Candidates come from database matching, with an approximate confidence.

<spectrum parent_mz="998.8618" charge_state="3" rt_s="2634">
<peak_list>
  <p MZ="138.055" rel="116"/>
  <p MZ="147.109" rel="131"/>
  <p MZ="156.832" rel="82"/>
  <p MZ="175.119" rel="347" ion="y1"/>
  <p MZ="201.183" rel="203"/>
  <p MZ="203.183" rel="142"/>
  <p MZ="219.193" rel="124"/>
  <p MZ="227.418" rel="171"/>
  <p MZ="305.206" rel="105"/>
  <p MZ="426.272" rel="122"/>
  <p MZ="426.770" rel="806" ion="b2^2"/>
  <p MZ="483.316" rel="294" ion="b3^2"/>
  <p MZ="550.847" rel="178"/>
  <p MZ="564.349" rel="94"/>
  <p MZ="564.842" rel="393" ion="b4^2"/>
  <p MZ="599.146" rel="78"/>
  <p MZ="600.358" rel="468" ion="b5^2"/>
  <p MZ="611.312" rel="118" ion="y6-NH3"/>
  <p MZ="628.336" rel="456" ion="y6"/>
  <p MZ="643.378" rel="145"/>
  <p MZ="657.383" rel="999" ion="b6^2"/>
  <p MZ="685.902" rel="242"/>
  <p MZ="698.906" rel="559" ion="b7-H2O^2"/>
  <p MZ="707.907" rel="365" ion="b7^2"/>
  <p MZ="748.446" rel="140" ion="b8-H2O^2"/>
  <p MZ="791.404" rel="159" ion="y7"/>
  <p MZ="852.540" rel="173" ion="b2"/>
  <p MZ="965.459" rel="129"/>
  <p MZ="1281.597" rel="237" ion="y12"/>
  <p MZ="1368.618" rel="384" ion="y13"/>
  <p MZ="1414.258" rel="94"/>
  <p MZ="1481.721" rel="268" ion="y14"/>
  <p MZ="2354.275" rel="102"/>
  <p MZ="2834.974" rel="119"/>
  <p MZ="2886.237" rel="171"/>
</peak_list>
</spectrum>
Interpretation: [iTRAQ8plex]-K[iTRAQ8plex]DLYANTVLSGGSTM[Carbamidomethyl]YPGIADR, 0.70; else none of these, 0.30
Measured neutral mass: 2993.564 Da

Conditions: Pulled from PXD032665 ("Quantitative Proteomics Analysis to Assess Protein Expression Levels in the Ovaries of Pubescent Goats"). The material is from Capra hircus. Cleavage enzyme: trypsin. Recorded on Q Exactive HF.